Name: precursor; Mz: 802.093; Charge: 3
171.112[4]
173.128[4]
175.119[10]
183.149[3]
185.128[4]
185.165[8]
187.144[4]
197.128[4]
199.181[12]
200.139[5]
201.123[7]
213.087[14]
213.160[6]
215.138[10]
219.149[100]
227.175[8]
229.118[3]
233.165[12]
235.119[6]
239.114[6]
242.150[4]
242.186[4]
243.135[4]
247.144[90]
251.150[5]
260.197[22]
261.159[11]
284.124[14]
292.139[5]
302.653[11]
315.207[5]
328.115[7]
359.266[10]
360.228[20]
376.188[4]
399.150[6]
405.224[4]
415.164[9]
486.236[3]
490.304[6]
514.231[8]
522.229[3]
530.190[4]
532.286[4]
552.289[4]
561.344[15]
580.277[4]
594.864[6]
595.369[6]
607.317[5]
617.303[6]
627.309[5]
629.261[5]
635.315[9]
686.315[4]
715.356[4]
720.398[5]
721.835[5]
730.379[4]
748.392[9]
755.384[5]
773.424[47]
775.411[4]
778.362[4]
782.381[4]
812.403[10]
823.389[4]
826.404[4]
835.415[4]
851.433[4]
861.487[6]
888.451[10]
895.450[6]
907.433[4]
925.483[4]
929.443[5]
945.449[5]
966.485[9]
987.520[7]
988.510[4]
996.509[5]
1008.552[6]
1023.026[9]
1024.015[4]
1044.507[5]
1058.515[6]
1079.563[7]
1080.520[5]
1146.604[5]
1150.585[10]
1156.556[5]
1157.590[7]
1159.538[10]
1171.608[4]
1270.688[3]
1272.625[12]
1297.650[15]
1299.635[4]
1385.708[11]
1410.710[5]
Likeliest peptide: VFLLTEGPHLFYVDPDAMVLK (confidence 99%)
Formula: C115H174N24O30S | Backbone bonds with an ion: 13 of 20 | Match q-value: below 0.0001 | Source protein: 3-phosphoinositide-dependent protein kinase 1 (EmuJ_000723900, A0A068Y576) | Taxon: Echinococcus multilocularis
Fragment assignments:
y2 260.197
y3 359.266
y4 490.304
y5 561.344
y7 773.424
y8 888.451
y9 987.520
y10 1150.585
y11 1297.650
y15++ 851.433
y17++ 966.485
y18++ 1023.026
y19++ 1079.563
b2 247.144
b3 360.228
y2-H2O 242.186
a2 219.149
int(VL-CO) 185.165
int(LT-CO) 187.144
int(LT-H2O) 197.128
int(LL-CO) 199.181
int(DP) 213.087
int(VL) 213.160
int(LT) 215.138
int(LL) 227.175
int(FL-CO) 233.165
int(PH) 235.119
int(HL) 251.150
int(FL) 261.159
int(EGP) 284.124
int(GPH) 292.139
int(DPD) 328.115
int(DPDA) 399.150
int(GPHL) 405.224
int(PDAM) 415.164
int(PDAMV) 514.231

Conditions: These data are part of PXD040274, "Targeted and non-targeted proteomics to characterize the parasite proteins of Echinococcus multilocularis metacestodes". The sample material stems from Echinococcus multilocularis. Conditions of this sample: material: metacestode vesicle tissue; method: nanoLC C18, Q Exactive, data-dependent label-free. The protease used was trypsin. Fragmentation: HCD.